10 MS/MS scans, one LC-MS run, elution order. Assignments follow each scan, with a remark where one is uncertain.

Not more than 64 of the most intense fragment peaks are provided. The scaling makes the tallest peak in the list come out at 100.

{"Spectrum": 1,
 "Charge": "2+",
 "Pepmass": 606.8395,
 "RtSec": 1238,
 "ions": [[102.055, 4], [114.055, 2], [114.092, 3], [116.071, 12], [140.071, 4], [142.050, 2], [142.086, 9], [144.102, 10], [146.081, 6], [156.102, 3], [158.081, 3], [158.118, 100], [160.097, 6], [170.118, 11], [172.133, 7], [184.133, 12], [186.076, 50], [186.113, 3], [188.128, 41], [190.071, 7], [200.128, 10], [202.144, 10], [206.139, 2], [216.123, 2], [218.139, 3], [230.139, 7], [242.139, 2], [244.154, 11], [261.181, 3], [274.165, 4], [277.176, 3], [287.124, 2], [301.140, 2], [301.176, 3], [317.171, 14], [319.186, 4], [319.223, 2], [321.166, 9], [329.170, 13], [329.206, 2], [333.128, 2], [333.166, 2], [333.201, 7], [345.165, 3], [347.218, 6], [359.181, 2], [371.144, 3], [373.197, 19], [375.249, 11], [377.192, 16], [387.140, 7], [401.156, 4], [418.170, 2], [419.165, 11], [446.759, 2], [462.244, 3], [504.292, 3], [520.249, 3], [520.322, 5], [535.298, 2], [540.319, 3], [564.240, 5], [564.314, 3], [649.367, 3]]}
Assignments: none made
Likeliest peptide: unidentified

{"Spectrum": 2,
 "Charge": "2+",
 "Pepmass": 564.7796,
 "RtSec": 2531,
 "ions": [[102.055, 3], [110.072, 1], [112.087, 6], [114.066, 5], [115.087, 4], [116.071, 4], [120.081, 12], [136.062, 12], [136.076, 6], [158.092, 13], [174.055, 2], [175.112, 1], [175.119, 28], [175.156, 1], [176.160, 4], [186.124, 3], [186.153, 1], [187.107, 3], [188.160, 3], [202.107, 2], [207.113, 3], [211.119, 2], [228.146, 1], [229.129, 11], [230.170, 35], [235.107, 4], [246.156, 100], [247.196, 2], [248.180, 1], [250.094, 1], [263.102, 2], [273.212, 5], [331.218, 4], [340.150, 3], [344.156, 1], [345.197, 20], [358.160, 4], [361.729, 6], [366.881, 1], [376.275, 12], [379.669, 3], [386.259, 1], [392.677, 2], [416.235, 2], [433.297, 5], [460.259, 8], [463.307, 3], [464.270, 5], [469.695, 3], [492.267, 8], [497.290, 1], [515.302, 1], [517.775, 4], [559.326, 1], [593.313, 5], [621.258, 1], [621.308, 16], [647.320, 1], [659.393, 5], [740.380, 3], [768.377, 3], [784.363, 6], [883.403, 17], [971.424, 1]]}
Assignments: 175.119: y1 | 246.156: y2 | 784.363: y6 | 345.197: b1 | 492.267: b2 | 621.308: b3 | 768.377: b4 | 883.403: b5 | 158.092: y1-17 | 228.146: y2-18 | 229.129: y2-17 | 344.156: y3-17 | 464.270: a2 | 593.313: a3 | 740.380: a4 | 235.107: internal FD-28 | 263.102: internal FD | 102.055: immonium E | 112.087: immonium R-17 | 120.081: immonium F | 230.170: tag ion
Likeliest peptide: (+229.16)-DFEFDAR
How sure: very high, 98%
Not ruled out: none in contention

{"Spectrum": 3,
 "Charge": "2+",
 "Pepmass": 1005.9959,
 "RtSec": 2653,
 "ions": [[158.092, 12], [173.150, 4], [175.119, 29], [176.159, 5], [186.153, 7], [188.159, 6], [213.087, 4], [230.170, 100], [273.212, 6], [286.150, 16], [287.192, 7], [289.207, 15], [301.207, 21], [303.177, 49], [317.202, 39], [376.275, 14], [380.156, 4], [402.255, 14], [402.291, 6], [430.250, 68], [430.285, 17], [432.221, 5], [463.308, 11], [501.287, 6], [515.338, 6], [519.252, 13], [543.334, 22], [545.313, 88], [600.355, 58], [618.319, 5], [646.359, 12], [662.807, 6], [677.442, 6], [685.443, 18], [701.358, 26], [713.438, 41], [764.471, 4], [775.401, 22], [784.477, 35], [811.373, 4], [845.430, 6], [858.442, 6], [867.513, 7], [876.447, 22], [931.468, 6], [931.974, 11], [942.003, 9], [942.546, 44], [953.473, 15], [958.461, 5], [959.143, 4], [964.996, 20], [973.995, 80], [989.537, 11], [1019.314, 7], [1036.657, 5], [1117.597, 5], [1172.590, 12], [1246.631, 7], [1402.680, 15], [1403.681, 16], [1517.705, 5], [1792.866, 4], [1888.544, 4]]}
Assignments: 175.119: y1 | 303.177: y2 | 432.221: y3 | 519.252: y4 | 618.319: y5 | 317.202: b1 | 430.285: b2 | 545.313: b3 | 646.359: b4 | 775.401: b5 | 876.447: b6 | 989.537: b7 | 1117.597: b8 | 1246.631: b9 | 158.092: y1-17 | 286.150: y2-17 | 701.358: y6-64 | 958.461: y8-64 | 1172.590: y10-64 | 1402.680: y12-64 | 1517.705: y13-64 | 858.442: b6-18 | 289.207: a1 | 402.291: a2 | 973.995: p-64^2 | 230.170: tag ion | 1403.681: y12-64+i
Likeliest peptide: (+229.16)-SLDTETLQEM(+15.99)VSEQR
How sure: very high, 99%
Not ruled out: none in contention

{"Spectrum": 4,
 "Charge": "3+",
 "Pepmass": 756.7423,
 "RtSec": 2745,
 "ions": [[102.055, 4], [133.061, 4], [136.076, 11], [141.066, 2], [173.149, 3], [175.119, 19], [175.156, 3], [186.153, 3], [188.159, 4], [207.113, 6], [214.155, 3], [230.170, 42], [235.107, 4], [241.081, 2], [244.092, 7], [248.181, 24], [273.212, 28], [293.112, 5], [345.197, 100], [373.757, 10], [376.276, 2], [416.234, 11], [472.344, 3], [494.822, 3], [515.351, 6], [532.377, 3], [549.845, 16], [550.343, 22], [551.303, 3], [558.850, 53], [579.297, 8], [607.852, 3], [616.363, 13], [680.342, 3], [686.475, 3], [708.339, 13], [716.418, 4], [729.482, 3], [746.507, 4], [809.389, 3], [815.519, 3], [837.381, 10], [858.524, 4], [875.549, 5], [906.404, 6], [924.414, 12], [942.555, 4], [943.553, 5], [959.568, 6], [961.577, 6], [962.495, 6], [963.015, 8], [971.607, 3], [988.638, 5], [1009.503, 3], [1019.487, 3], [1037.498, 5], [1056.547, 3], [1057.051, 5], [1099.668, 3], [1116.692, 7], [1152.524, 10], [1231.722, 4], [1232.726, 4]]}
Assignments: none made
Likeliest peptide: no reliable match

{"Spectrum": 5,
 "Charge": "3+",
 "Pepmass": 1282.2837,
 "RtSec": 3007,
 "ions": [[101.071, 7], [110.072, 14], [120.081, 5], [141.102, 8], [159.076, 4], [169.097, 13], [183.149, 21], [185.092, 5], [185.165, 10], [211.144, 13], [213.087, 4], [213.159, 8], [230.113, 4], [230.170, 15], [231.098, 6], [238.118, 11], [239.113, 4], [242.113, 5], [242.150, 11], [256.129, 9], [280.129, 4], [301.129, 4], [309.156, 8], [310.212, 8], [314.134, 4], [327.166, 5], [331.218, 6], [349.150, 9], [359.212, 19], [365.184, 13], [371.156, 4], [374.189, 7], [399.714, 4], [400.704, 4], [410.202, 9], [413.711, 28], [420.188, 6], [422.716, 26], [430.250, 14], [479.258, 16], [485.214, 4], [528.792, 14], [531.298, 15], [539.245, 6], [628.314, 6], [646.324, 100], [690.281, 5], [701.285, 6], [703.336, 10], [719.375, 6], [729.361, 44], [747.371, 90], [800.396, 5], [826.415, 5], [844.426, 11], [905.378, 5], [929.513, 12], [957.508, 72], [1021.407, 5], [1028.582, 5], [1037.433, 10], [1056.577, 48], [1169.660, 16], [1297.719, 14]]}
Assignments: 280.129: y2 | 690.281: y6 | 1037.433: y9 | 359.212: b1 | 430.250: b2 | 531.298: b3 | 646.324: b4 | 747.371: b5 | 844.426: b6 | 957.508: b7 | 1056.577: b8 | 1169.660: b9 | 1297.719: b10 | 628.314: b4-18 | 729.361: b5-18 | 826.415: b6-18 | 331.218: a1 | 719.375: a5 | 929.513: a7 | 1028.582: a8 | 141.102: internal PA-28 | 159.076: internal AS | 169.097: internal PA | 183.149: internal PI-28 | 185.092: internal PS | 185.165: internal IV-28 | 211.144: internal PI | 213.087: internal TE-18 | 213.159: internal IV | 230.113: internal TQ | 231.098: internal TE | 238.118: internal PAS-18 | 239.113: internal HT | 242.150: internal IQ | 256.129: internal PAS | 301.129: internal YH | 310.212: internal PIV | 314.134: internal DTP | 327.166: internal PASA | 485.214: internal HPSY | 701.285: internal PSYHTD | 101.071: immonium Q | 110.072: immonium H | 120.081: immonium F | 230.170: tag ion
Likeliest peptide: (+229.16)-EATDTPIVIQPASATETTQLTADSHPSYHTDGFN
How sure: high, 90%
Not ruled out: none in contention

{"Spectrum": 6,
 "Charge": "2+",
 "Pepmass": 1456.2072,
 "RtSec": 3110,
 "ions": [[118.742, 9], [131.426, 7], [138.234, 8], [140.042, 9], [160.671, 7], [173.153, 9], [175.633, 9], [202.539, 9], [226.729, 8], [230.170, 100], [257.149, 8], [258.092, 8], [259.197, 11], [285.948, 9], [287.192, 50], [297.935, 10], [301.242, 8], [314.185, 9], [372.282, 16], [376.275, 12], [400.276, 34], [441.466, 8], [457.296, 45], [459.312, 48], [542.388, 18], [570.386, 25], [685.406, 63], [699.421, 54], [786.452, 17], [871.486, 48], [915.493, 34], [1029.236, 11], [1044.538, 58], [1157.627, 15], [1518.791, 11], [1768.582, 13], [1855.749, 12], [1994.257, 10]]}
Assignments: 376.275: y1 | 287.192: b1 | 400.276: b2 | 457.296: b3 | 570.386: b4 | 699.421: b5 | 786.452: b6 | 915.493: b7 | 1044.538: b8 | 1157.627: b9 | 459.312: y2-64 | 685.406: y4-64 | 871.486: y5-64 | 259.197: a1 | 372.282: a2 | 542.388: a4 | 230.170: tag ion
Likeliest peptide: (+229.16)-GLGLESEELPSQM(+15.99)SSADWPEM(+15.99)K(+229.16)
How sure: high, 90%
Not ruled out: none in contention

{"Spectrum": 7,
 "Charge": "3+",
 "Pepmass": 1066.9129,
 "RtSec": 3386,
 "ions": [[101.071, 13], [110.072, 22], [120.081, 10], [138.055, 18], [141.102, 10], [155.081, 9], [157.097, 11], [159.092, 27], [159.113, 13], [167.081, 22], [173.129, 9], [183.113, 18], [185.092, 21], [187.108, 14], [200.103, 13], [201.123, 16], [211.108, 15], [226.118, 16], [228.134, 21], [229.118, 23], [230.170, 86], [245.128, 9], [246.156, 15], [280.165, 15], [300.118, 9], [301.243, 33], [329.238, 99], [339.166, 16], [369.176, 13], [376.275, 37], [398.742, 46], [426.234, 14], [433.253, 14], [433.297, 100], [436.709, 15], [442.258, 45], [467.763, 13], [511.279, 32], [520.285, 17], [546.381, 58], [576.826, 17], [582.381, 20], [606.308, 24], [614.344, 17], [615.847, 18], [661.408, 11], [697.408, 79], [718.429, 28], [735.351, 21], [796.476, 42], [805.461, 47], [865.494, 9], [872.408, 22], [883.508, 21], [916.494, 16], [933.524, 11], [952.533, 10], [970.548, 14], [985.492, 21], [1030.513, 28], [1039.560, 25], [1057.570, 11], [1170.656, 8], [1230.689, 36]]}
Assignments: 376.275: y1 | 433.297: y2 | 546.381: y3 | 661.408: y4 | 718.429: y5 | 805.461: y6 | 933.524: y7 | 1230.689: y10 | 615.847: y10^2 | 329.238: b1 | 582.381: b4 | 697.408: b5 | 796.476: b6 | 883.508: b7 | 970.548: b8 | 1057.570: b9 | 1170.656: b10 | 916.494: y7-17 | 865.494: b7-18 | 952.533: b8-18 | 1039.560: b9-18 | 301.243: a1 | 155.081: internal PG | 157.097: internal GV | 159.113: internal VS-28 | 167.081: internal PS-18 | 173.129: internal SL-28 | 183.113: internal SL-18 | 185.092: internal PS | 187.108: internal VS | 200.103: internal QA | 201.123: internal SL | 211.108: internal VE-18 | 228.134: internal VQ | 229.118: internal VE | 369.176: internal PGVD | 426.234: internal PSLQ | 101.071: immonium Q | 230.170: tag ion
Likeliest peptide: (+229.16)-VPGVDVSSSLGAGSVEVQAPSLQSGDIGK(+229.16)
How sure: very high, 99%
Not ruled out: none in contention

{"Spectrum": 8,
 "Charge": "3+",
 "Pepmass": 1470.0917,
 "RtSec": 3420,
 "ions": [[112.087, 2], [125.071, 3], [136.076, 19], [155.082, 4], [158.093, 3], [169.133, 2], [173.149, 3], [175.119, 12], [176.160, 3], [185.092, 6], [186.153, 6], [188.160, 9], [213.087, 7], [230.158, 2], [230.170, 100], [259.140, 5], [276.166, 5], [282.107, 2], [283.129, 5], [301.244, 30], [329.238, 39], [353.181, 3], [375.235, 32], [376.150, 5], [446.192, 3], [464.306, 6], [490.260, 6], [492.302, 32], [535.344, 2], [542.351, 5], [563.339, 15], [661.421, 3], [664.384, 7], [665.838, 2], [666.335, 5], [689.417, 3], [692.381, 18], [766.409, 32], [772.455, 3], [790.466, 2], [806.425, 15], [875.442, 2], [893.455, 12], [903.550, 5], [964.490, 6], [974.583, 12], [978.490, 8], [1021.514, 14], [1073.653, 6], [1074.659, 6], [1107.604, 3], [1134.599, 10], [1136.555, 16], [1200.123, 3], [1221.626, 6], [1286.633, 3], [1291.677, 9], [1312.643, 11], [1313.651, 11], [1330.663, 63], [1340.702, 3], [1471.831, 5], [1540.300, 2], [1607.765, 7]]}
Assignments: 175.119: y1 | 276.166: y2 | 375.235: y3 | 490.260: y4 | 766.409: y6 | 978.490: y8 | 1136.555: y10 | 1330.663: y12 | 665.838: y12^2 | 329.238: b1 | 492.302: b2 | 563.339: b3 | 692.381: b4 | 806.425: b5 | 893.455: b6 | 964.490: b7 | 1021.514: b8 | 1134.599: b9 | 1221.626: b10 | 1607.765: b14 | 1340.702: b22^2 | 158.093: y1-17 | 259.140: y2-17 | 1312.643: y12-18 | 875.442: b6-18 | 301.244: a1 | 464.306: a2 | 535.344: a3 | 664.384: a4 | 155.082: internal PG | 185.092: internal SP | 213.087: internal DP | 353.181: internal PPGT | 376.150: internal PDY | 542.351: internal PSK(+229.16) | 689.417: internal PSK(+229.16)F | 790.466: internal PSK(+229.16)FT | 903.550: internal PSK(+229.16)FTL | 112.087: immonium R-17 | 136.076: immonium Y | 230.170: tag ion | 1313.651: y12-18+i
Likeliest peptide: (+229.16)-VYAENSAGLSSPSDPSK(+229.16)FTLAVSPVDPPGTPDYIDVTR
How sure: very high, 99%
Not ruled out: none in contention

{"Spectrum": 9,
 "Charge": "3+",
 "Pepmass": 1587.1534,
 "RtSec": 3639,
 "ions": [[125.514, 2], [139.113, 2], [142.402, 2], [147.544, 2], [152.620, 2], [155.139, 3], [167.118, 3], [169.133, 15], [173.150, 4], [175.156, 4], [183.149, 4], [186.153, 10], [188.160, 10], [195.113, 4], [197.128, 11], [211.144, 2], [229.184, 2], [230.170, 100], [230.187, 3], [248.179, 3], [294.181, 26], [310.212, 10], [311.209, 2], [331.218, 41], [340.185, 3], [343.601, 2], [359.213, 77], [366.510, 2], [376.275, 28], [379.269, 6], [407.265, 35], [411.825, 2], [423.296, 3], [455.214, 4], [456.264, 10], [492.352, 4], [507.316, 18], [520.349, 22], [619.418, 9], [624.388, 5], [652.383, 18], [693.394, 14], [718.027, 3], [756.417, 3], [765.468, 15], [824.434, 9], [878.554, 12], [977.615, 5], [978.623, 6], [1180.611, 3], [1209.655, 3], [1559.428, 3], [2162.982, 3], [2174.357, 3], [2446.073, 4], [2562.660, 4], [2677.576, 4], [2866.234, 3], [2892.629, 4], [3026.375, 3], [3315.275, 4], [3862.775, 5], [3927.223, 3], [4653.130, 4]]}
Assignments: 376.275: y1 | 507.316: y2 | 693.394: y3 | 824.434: y4 | 359.213: b1 | 456.264: b2 | 652.383: b4 | 765.468: b5 | 878.554: b6 | 977.615: b7 | 331.218: a1 | 624.388: a4 | 294.181: internal PPV | 310.212: internal PVL | 340.185: internal PLE | 407.265: internal PPVL | 423.296: internal PVLI | 455.214: internal PLED | 520.349: internal PPVLI | 619.418: internal PPVLIV | 230.170: tag ion | 978.623: b7+i
Likeliest peptide: (+229.16)-EPPVLIVTPLEDQQVFVGDRVEMSVEVSEEGAQVMWMK(+229.16)
How sure: high, 90%
Not ruled out: none in contention

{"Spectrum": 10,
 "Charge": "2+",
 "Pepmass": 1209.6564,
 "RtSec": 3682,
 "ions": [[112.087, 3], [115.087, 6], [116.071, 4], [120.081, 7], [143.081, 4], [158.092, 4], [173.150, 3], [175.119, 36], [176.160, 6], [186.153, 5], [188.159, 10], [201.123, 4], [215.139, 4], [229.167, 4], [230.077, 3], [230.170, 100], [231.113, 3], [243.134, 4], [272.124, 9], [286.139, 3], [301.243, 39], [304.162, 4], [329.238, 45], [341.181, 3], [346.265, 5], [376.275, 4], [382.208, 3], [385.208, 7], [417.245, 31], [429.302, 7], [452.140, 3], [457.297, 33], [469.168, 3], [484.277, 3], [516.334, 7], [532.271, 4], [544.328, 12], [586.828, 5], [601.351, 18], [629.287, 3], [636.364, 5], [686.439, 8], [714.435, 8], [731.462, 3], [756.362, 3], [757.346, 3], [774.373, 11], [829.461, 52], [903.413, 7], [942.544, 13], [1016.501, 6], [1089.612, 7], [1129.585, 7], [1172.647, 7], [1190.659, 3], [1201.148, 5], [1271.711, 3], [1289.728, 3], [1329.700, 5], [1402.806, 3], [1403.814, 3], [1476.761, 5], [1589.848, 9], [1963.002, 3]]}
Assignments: 175.119: y1 | 304.162: y2 | 417.245: y3 | 532.271: y4 | 774.373: y6 | 903.413: y7 | 1016.501: y8 | 1129.585: y9 | 1329.700: y11 | 1476.761: y12 | 1589.848: y13 | 329.238: b1 | 457.297: b2 | 544.328: b3 | 601.351: b4 | 714.435: b5 | 829.461: b6 | 942.544: b7 | 1089.612: b8 | 1190.659: b9 | 1289.728: b10 | 1402.806: b11 | 158.092: y1-17 | 629.287: y5-17 | 756.362: y6-18 | 757.346: y6-17 | 1172.647: b9-18 | 1271.711: b10-18 | 301.243: a1 | 429.302: a2 | 516.334: a3 | 686.439: a5 | 1201.148: p-17^2 | 201.123: internal TV | 215.139: internal LE-28 | 230.077: internal ND | 243.134: internal LE | 286.139: internal GLD | 484.277: internal LLEQ | 112.087: immonium R-17 | 120.081: immonium F | 230.170: tag ion | 1403.814: b11+i
Likeliest peptide: (+229.16)-VQSGLDLFTVLLEQNDLER
How sure: very high, 99%
Not ruled out: none in contention

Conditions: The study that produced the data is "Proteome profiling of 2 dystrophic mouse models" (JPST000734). Organism of origin: Mus musculus. Muscle cryosections lysed in SDS, filter-aided digestion with trypsin, TMT10plex labelling, IPG-IEF pH 3.7-4.9 peptide fractionation; nanoLC C18 with DMSO/formic acid gradient, Q Exactive data-dependent top-5 HCD. The sample: strain: C57BL/6 background; material: tibialis anterior muscle; health: mixed: healthy and Duchenne muscular dystrophy models; time: 16 weeks of age; multiplexed genotypes: wild type, mdx, mdx52 (3 mice each); fraction: IEF fraction 13. Digest: trypsin. Peptides were fragmented with HCD and the spectra were recorded on Q Exactive.